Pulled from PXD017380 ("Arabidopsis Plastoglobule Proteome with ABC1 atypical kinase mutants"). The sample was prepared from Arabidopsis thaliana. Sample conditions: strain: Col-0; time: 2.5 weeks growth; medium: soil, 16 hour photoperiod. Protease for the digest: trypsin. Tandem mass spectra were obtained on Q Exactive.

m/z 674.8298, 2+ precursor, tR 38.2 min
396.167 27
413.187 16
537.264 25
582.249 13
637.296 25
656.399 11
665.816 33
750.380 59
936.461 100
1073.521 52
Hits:
1) QFHWLFEDAR (very likely)
Chemical formula: C64H85N17O16 | Calculated mass: 1347.6360 Da | Precursor error: +6.7 ppm | Matched intensity: 92% | Bond coverage: 4 of 9 | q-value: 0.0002 | Observed mass: 1347.645 Da
Explained peaks: 396.167 is b3-17, 537.264 is y8(2+), 582.249 is b4-17, 637.296 is y5, 665.816 is precursor-18(2+), 750.380 is y6, 936.461 is y7, 1073.521 is y8